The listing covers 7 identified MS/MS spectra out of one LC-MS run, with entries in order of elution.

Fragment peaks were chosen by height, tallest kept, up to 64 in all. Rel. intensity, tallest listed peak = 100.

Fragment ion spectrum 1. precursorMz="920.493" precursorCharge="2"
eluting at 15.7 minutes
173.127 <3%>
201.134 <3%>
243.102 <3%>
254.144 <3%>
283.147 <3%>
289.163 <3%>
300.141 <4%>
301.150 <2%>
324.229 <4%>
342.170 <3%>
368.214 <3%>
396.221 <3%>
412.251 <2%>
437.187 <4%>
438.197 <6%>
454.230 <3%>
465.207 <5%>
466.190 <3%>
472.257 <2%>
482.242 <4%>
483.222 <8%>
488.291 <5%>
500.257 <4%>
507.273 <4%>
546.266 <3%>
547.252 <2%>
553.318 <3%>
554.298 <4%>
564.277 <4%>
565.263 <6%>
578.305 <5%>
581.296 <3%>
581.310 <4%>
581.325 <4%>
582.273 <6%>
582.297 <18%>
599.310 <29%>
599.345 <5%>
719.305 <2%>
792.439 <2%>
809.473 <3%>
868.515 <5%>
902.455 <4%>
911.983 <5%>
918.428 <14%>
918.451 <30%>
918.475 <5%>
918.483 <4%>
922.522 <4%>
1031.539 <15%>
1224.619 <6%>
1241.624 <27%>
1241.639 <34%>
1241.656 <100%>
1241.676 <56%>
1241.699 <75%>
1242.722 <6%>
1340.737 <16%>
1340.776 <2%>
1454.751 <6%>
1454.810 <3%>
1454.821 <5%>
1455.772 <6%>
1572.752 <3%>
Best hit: SLGQNVPILPNEAFANR - 0.99
Calculated monoisotopic mass: 1838.9639 Da
Bond coverage: 8 of 16
Residues the ladder does not order: S1-Q4, P7-I8, P10-E12, F14-A15, N16-R17
Fragment annotation:
173.127 <3%> "a2"
201.134 <3%> "none"
243.102 <3%> "none"
254.144 <3%> "none"
283.147 <3%> "none"
289.163 <3%> "y2"
300.141 <4%> "none"
301.150 <2%> "none"
324.229 <4%> "int. PIL"
342.170 <3%> "none"
368.214 <3%> "none"
396.221 <3%> "none"
412.251 <2%> "none"
437.187 <4%> "none"
438.197 <6%> "none"
454.230 <3%> "int. LPNE"
465.207 <5%> "none"
466.190 <3%> "none"
472.257 <2%> "none"
482.242 <4%> "b5-H2O"
483.222 <8%> "b5-NH3"
488.291 <5%> "none"
500.257 <4%> "none"
507.273 <4%> "y4"
546.266 <3%> "none"
547.252 <2%> "none"
553.318 <3%> "none"
554.298 <4%> "none"
564.277 <4%> "none"
565.263 <6%> "none"
578.305 <5%> "y5"
581.296 <3%> "none"
581.310 <4%> "b6-H2O"
581.325 <4%> "none"
582.273 <6%> "none"
582.297 <18%> "b6-NH3"
599.310 <29%> "b6"
599.345 <5%> "none"
719.305 <2%> "none"
792.439 <2%> "b8-NH3"
809.473 <3%> "none"
868.515 <5%> "none"
902.455 <4%> "none"
911.983 <5%> "precursor-NH3++"
918.428 <14%> "none"
918.451 <30%> "y8"
918.475 <5%> "none"
918.483 <4%> "none"
922.522 <4%> "b9"
1031.539 <15%> "y9"
1224.619 <6%> "y11-NH3"
1241.624 <27%> "none"
1241.639 <34%> "none"
1241.656 <100%> "y11"
1241.676 <56%> "none"
1241.699 <75%> "none"
1242.722 <6%> "none"
1340.737 <16%> "y12"
1340.776 <2%> "none"
1454.751 <6%> "y13"
1454.810 <3%> "none"
1454.821 <5%> "none"
1455.772 <6%> "none"
1572.752 <3%> "none"

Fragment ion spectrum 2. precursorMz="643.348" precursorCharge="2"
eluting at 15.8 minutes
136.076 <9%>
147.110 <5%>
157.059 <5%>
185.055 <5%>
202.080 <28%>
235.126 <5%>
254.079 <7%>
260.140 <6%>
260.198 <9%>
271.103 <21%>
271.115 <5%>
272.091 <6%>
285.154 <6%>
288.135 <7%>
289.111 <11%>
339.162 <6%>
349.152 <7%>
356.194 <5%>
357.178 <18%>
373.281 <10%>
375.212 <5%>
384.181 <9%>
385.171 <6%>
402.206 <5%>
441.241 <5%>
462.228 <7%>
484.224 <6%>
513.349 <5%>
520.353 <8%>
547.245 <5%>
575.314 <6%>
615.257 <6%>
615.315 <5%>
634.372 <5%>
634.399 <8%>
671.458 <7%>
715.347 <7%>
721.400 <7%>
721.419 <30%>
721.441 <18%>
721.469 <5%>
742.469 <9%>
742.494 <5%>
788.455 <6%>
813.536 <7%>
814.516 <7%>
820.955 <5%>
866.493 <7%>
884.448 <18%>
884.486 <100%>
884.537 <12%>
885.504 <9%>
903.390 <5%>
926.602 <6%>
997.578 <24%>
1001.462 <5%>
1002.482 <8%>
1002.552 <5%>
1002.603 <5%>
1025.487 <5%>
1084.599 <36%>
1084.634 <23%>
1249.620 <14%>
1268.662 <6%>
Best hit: SNSLYSNFLLK - 0.99
Calculated monoisotopic mass: 1284.6714 Da
Bond coverage: 9 of 10
Residues the ladder does not order: S1-N2
Fragment annotation:
136.076 <9%> "immonium Y"
147.110 <5%> "y1"
157.059 <5%> "none"
185.055 <5%> "b2-NH3"
202.080 <28%> "b2"
235.126 <5%> "none"
254.079 <7%> "none"
260.140 <6%> "none"
260.198 <9%> "y2"
271.103 <21%> "b3-H2O"
271.115 <5%> "none"
272.091 <6%> "b3-NH3"
285.154 <6%> "none"
288.135 <7%> "none"
289.111 <11%> "b3"
339.162 <6%> "none"
349.152 <7%> "int. SNF"
356.194 <5%> "none"
357.178 <18%> "none"
373.281 <10%> "y3"
375.212 <5%> "none"
384.181 <9%> "b4-H2O"
385.171 <6%> "b4-NH3"
402.206 <5%> "b4"
441.241 <5%> "none"
462.228 <7%> "none"
484.224 <6%> "none"
513.349 <5%> "none"
520.353 <8%> "y4"
547.245 <5%> "b5-H2O"
575.314 <6%> "none"
615.257 <6%> "none"
615.315 <5%> "none"
634.372 <5%> "none"
634.399 <8%> "y5"
671.458 <7%> "none"
715.347 <7%> "none"
721.400 <7%> "none"
721.419 <30%> "y6"
721.441 <18%> "none"
721.469 <5%> "none"
742.469 <9%> "none"
742.494 <5%> "none"
788.455 <6%> "none"
813.536 <7%> "none"
814.516 <7%> "none"
820.955 <5%> "none"
866.493 <7%> "y7-H2O"
884.448 <18%> "none"
884.486 <100%> "y7"
884.537 <12%> "none"
885.504 <9%> "none"
903.390 <5%> "none"
926.602 <6%> "none"
997.578 <24%> "y8"
1001.462 <5%> "none"
1002.482 <8%> "none"
1002.552 <5%> "none"
1002.603 <5%> "none"
1025.487 <5%> "none"
1084.599 <36%> "y9"
1084.634 <23%> "none"
1249.620 <14%> "none"
1268.662 <6%> "none"

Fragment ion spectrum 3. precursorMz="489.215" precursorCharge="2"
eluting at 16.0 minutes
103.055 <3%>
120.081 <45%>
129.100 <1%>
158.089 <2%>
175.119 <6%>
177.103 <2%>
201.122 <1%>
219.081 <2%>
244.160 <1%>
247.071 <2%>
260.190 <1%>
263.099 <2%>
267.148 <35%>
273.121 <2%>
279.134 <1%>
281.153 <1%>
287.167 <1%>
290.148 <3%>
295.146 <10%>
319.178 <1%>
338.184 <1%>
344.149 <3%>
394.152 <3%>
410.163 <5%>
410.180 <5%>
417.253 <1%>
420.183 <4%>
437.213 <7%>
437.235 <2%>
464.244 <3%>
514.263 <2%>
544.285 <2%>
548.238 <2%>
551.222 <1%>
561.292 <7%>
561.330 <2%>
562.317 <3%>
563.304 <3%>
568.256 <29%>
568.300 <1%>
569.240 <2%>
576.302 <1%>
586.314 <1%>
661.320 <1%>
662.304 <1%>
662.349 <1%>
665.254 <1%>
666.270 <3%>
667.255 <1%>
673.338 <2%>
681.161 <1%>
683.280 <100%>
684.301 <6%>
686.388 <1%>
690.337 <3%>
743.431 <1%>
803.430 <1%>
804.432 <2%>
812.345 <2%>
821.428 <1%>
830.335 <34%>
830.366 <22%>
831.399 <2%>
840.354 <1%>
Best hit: FFDMFDR - 0.99
Calculated monoisotopic mass: 976.4113 Da
Bond coverage: 6 of 6
Residues the ladder does not order: none
Fragment annotation:
103.055 <3%> "none"
120.081 <45%> "immonium F"
129.100 <1%> "none"
158.089 <2%> "y1-NH3"
175.119 <6%> "y1"
177.103 <2%> "none"
201.122 <1%> "none"
219.081 <2%> "none"
244.160 <1%> "none"
247.071 <2%> "none"
260.190 <1%> "none"
263.099 <2%> "none"
267.148 <35%> "a2"
273.121 <2%> "y2-NH3"
279.134 <1%> "none"
281.153 <1%> "none"
287.167 <1%> "none"
290.148 <3%> "y2"
295.146 <10%> "b2"
319.178 <1%> "none"
338.184 <1%> "none"
344.149 <3%> "none"
394.152 <3%> "none"
410.163 <5%> "none"
410.180 <5%> "none"
417.253 <1%> "none"
420.183 <4%> "y3-NH3"
437.213 <7%> "y3"
437.235 <2%> "none"
464.244 <3%> "none"
514.263 <2%> "none"
544.285 <2%> "none"
548.238 <2%> "none"
551.222 <1%> "y4-NH3"
561.292 <7%> "none"
561.330 <2%> "none"
562.317 <3%> "none"
563.304 <3%> "none"
568.256 <29%> "y4"
568.300 <1%> "none"
569.240 <2%> "none"
576.302 <1%> "none"
586.314 <1%> "none"
661.320 <1%> "none"
662.304 <1%> "none"
662.349 <1%> "none"
665.254 <1%> "none"
666.270 <3%> "none"
667.255 <1%> "none"
673.338 <2%> "none"
681.161 <1%> "none"
683.280 <100%> "y5"
684.301 <6%> "none"
686.388 <1%> "none"
690.337 <3%> "none"
743.431 <1%> "none"
803.430 <1%> "none"
804.432 <2%> "none"
812.345 <2%> "y6-H2O"
821.428 <1%> "none"
830.335 <34%> "y6"
830.366 <22%> "none"
831.399 <2%> "none"
840.354 <1%> "none"

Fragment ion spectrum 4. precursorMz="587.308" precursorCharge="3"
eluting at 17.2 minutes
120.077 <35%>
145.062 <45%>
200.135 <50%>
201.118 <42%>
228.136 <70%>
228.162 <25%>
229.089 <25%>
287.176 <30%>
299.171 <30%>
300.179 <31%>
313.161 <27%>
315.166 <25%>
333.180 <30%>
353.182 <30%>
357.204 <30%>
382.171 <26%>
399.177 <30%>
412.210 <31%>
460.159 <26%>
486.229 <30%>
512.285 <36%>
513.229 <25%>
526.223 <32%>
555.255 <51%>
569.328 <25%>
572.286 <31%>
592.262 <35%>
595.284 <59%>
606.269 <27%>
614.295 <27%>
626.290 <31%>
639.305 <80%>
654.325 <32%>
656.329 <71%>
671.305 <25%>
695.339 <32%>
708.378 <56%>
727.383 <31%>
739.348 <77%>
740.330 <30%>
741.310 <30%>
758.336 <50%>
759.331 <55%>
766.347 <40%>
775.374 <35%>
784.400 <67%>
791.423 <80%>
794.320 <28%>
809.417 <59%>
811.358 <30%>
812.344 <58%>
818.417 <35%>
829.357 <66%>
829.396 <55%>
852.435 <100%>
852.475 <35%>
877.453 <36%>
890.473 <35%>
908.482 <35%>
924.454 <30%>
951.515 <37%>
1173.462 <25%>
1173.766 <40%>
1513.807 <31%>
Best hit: HALESGLTVIFC[+57.0215]VGEK - 0.90
Calculated monoisotopic mass: 1758.8975 Da
Bond coverage: 6 of 15
Residues the ladder does not order: H1-G6, F11-V13, G14-K16
Fragment annotation:
120.077 <35%> "none"
145.062 <45%> "none"
200.135 <50%> "none"
201.118 <42%> "none"
228.136 <70%> "none"
228.162 <25%> "none"
229.089 <25%> "none"
287.176 <30%> "none"
299.171 <30%> "none"
300.179 <31%> "none"
313.161 <27%> "none"
315.166 <25%> "y3-H2O"
333.180 <30%> "y3"
353.182 <30%> "none"
357.204 <30%> "none"
382.171 <26%> "none"
399.177 <30%> "none"
412.210 <31%> "none"
460.159 <26%> "none"
486.229 <30%> "none"
512.285 <36%> "none"
513.229 <25%> "none"
526.223 <32%> "none"
555.255 <51%> "none"
569.328 <25%> "none"
572.286 <31%> "none"
592.262 <35%> "none"
595.284 <59%> "b6"
606.269 <27%> "none"
614.295 <27%> "none"
626.290 <31%> "none"
639.305 <80%> "none"
654.325 <32%> "none"
656.329 <71%> "none"
671.305 <25%> "none"
695.339 <32%> "none"
708.378 <56%> "b7"
727.383 <31%> "none"
739.348 <77%> "y6"
740.330 <30%> "none"
741.310 <30%> "none"
758.336 <50%> "none"
759.331 <55%> "none"
766.347 <40%> "none"
775.374 <35%> "none"
784.400 <67%> "none"
791.423 <80%> "b8-H2O"
794.320 <28%> "none"
809.417 <59%> "b8"
811.358 <30%> "none"
812.344 <58%> "none"
818.417 <35%> "none"
829.357 <66%> "none"
829.396 <55%> "none"
852.435 <100%> "y7"
852.475 <35%> "none"
877.453 <36%> "none"
890.473 <35%> "b9-H2O"
908.482 <35%> "b9"
924.454 <30%> "none"
951.515 <37%> "y8"
1173.462 <25%> "none"
1173.766 <40%> "none"
1513.807 <31%> "none"

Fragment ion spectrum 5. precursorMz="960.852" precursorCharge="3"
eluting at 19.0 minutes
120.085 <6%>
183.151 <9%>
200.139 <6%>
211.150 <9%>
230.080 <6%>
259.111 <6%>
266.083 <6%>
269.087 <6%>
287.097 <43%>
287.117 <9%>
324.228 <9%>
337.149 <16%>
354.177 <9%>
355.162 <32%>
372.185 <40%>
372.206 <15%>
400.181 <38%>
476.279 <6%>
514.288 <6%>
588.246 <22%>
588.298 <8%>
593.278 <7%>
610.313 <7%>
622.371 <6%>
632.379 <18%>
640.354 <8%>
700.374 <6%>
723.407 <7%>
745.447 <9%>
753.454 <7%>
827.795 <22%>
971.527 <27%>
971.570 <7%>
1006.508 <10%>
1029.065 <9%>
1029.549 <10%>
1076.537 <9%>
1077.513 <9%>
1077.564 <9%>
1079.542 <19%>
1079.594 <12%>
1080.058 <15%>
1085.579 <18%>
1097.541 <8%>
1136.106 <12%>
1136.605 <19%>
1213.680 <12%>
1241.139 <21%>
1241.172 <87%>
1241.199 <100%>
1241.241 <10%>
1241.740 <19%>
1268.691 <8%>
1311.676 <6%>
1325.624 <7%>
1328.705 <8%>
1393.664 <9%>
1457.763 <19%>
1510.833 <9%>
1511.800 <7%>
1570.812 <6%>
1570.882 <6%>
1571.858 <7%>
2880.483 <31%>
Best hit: GDNIPIITGSALSALEDKNPEIGVESIK - 0.90
Calculated monoisotopic mass: 2879.5128 Da
Bond coverage: 12 of 27
Residues the ladder does not order: G1-N3, P5-I6, T8-A14, P20-E21, I22-V24, E25-K28
Fragment annotation:
120.085 <6%> "none"
183.151 <9%> "none"
200.139 <6%> "none"
211.150 <9%> "none"
230.080 <6%> "none"
259.111 <6%> "none"
266.083 <6%> "none"
269.087 <6%> "b3-H2O"
287.097 <43%> "b3"
287.117 <9%> "none"
324.228 <9%> "int. IPI"
337.149 <16%> "none"
354.177 <9%> "none"
355.162 <32%> "none"
372.185 <40%> "a4"
372.206 <15%> "none"
400.181 <38%> "b4"
476.279 <6%> "y4"
514.288 <6%> "none"
588.246 <22%> "none"
588.298 <8%> "none"
593.278 <7%> "none"
610.313 <7%> "b6"
622.371 <6%> "none"
632.379 <18%> "none"
640.354 <8%> "none"
700.374 <6%> "none"
723.407 <7%> "b7"
745.447 <9%> "y7"
753.454 <7%> "none"
827.795 <22%> "none"
971.527 <27%> "y9"
971.570 <7%> "none"
1006.508 <10%> "none"
1029.065 <9%> "none"
1029.549 <10%> "none"
1076.537 <9%> "none"
1077.513 <9%> "none"
1077.564 <9%> "none"
1079.542 <19%> "none"
1079.594 <12%> "none"
1080.058 <15%> "none"
1085.579 <18%> "y10"
1097.541 <8%> "none"
1136.106 <12%> "y22++"
1136.605 <19%> "y22++ iso1"
1213.680 <12%> "y11"
1241.139 <21%> "none"
1241.172 <87%> "y24++"
1241.199 <100%> "none"
1241.241 <10%> "none"
1241.740 <19%> "none"
1268.691 <8%> "none"
1311.676 <6%> "y12-NH3"
1325.624 <7%> "none"
1328.705 <8%> "y12"
1393.664 <9%> "none"
1457.763 <19%> "y13"
1510.833 <9%> "none"
1511.800 <7%> "none"
1570.812 <6%> "y14"
1570.882 <6%> "none"
1571.858 <7%> "none"
2880.483 <31%> "none"

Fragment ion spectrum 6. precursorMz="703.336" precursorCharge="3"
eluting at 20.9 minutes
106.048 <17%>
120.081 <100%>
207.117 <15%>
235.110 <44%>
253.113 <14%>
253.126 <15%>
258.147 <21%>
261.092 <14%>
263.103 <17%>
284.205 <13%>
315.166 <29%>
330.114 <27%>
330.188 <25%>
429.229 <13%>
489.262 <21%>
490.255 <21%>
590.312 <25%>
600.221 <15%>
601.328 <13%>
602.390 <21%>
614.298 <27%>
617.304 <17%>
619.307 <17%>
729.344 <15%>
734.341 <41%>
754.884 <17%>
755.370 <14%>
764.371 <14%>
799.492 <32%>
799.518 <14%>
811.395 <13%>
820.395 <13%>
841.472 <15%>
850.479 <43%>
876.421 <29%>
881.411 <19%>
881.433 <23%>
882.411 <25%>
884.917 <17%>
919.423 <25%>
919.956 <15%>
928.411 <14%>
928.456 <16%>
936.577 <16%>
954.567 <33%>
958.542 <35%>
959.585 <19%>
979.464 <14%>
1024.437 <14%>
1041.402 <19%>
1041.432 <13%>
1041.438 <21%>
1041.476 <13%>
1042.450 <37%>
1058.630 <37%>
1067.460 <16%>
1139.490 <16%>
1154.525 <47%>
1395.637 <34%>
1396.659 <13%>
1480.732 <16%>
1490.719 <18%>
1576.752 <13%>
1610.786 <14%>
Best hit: LGSGIGEDFFDKEIMESFS - 0.90
Calculated monoisotopic mass: 2106.9456 Da
Bond coverage: 9 of 18
Residues the ladder does not order: L1-S3, I5-D8, F10-E13, F18-S19
Fragment annotation:
106.048 <17%> "none"
120.081 <100%> "immonium F"
207.117 <15%> "none"
235.110 <44%> "y2-H2O"
253.113 <14%> "none"
253.126 <15%> "none"
258.147 <21%> "b3"
261.092 <14%> "none"
263.103 <17%> "none"
284.205 <13%> "none"
315.166 <29%> "b4"
330.114 <27%> "none"
330.188 <25%> "none"
429.229 <13%> "none"
489.262 <21%> "none"
490.255 <21%> "none"
590.312 <25%> "none"
600.221 <15%> "none"
601.328 <13%> "none"
602.390 <21%> "none"
614.298 <27%> "none"
617.304 <17%> "none"
619.307 <17%> "none"
729.344 <15%> "b8"
734.341 <41%> "none"
754.884 <17%> "b14++"
755.370 <14%> "none"
764.371 <14%> "none"
799.492 <32%> "none"
799.518 <14%> "none"
811.395 <13%> "b15-H2O++"
820.395 <13%> "b15++"
841.472 <15%> "none"
850.479 <43%> "none"
876.421 <29%> "b9"
881.411 <19%> "none"
881.433 <23%> "none"
882.411 <25%> "none"
884.917 <17%> "b16++"
919.423 <25%> "b17-H2O++"
919.956 <15%> "none"
928.411 <14%> "b17++"
928.456 <16%> "none"
936.577 <16%> "none"
954.567 <33%> "none"
958.542 <35%> "none"
959.585 <19%> "none"
979.464 <14%> "none"
1024.437 <14%> "none"
1041.402 <19%> "none"
1041.432 <13%> "none"
1041.438 <21%> "none"
1041.476 <13%> "none"
1042.450 <37%> "none"
1058.630 <37%> "none"
1067.460 <16%> "y9-H2O"
1139.490 <16%> "none"
1154.525 <47%> "none"
1395.637 <34%> "b13"
1396.659 <13%> "none"
1480.732 <16%> "none"
1490.719 <18%> "b14-H2O"
1576.752 <13%> "none"
1610.786 <14%> "none"

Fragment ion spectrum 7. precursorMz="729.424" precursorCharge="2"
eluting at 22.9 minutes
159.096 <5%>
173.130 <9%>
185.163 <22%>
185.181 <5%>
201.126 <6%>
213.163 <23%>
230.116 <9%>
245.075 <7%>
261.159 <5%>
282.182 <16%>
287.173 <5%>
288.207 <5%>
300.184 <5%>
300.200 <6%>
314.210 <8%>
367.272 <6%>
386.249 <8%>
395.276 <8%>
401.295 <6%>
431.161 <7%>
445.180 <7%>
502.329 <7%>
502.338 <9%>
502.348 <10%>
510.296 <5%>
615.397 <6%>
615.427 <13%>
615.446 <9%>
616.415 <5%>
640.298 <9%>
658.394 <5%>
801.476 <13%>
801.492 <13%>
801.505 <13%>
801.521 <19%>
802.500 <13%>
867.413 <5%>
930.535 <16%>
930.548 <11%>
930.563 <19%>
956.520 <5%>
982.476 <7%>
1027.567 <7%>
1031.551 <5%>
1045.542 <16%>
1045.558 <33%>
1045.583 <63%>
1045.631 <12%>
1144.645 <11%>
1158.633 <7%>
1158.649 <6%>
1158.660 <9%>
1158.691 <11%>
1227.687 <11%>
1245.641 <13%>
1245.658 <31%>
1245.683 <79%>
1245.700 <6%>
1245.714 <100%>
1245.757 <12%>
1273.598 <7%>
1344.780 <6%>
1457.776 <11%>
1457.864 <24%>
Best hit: LVSIDEWITLLR - 0.99
Calculated monoisotopic mass: 1456.8290 Da
Bond coverage: 8 of 11
Residues the ladder does not order: L1-V2, T9-L10, L11-R12
Fragment annotation:
159.096 <5%> "none"
173.130 <9%> "none"
185.163 <22%> "a2"
185.181 <5%> "none"
201.126 <6%> "none"
213.163 <23%> "b2"
230.116 <9%> "none"
245.075 <7%> "none"
261.159 <5%> "none"
282.182 <16%> "b3-H2O"
287.173 <5%> "none"
288.207 <5%> "y2"
300.184 <5%> "none"
300.200 <6%> "none"
314.210 <8%> "none"
367.272 <6%> "none"
386.249 <8%> "none"
395.276 <8%> "none"
401.295 <6%> "none"
431.161 <7%> "none"
445.180 <7%> "none"
502.329 <7%> "none"
502.338 <9%> "y4"
502.348 <10%> "none"
510.296 <5%> "b5-H2O"
615.397 <6%> "none"
615.427 <13%> "y5"
615.446 <9%> "none"
616.415 <5%> "none"
640.298 <9%> "none"
658.394 <5%> "none"
801.476 <13%> "none"
801.492 <13%> "y6"
801.505 <13%> "none"
801.521 <19%> "none"
802.500 <13%> "y6 iso1"
867.413 <5%> "none"
930.535 <16%> "y7"
930.548 <11%> "none"
930.563 <19%> "none"
956.520 <5%> "b8"
982.476 <7%> "none"
1027.567 <7%> "y8-H2O"
1031.551 <5%> "none"
1045.542 <16%> "none"
1045.558 <33%> "y8"
1045.583 <63%> "none"
1045.631 <12%> "none"
1144.645 <11%> "none"
1158.633 <7%> "none"
1158.649 <6%> "y9"
1158.660 <9%> "none"
1158.691 <11%> "none"
1227.687 <11%> "y10-H2O"
1245.641 <13%> "none"
1245.658 <31%> "none"
1245.683 <79%> "y10"
1245.700 <6%> "none"
1245.714 <100%> "none"
1245.757 <12%> "none"
1273.598 <7%> "none"
1344.780 <6%> "none"
1457.776 <11%> "none"
1457.864 <24%> "none"

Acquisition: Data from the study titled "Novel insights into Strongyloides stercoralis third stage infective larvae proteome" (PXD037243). Organism of origin: Strongyloides stercoralis. The sample: material: infective third-stage larvae (iL3); time: 3 days agar plate culture; extract: RapiGest SF in TEAB lysate, tryptic digest. Protease: trypsin. The instrument used was TripleTOF 5600.